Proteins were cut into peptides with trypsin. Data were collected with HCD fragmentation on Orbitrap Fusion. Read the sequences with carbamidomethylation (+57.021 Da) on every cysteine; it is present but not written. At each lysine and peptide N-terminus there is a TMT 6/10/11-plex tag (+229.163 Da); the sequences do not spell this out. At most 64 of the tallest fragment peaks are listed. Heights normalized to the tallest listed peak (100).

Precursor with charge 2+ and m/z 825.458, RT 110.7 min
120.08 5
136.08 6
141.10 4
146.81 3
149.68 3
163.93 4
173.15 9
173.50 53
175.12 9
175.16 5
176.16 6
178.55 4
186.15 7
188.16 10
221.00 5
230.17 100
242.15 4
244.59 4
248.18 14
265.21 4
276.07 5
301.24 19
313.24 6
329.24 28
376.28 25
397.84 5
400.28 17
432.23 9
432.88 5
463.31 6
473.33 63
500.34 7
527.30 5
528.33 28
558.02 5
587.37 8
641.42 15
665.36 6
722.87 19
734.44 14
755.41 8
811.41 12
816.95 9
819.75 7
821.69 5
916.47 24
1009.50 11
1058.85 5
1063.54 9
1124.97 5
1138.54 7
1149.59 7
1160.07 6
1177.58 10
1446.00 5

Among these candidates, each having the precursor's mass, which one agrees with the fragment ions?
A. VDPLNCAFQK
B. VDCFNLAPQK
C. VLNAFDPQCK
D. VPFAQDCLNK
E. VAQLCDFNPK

E, VAQLCDFNPK.

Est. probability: 0.99
Peaks accounted for: 230.17 -> cleaved tag | 473.33 -> y2 | 528.33 -> b3 | 329.24 -> b1 | 376.28 -> y1 | 916.47 -> b6 | 301.24 -> a1 | 400.28 -> b2 | 641.42 -> b4 | 734.44 -> y4 | 1009.50 -> y6 | 1177.58 -> b8 | 816.95 -> parent-NH3++ | 1063.54 -> b7 | 587.37 -> y3 | 1149.59 -> a8 | 500.34 -> a3 | 120.08 -> F immonium | 276.07 -> internal-CD | 242.15 -> internal-QL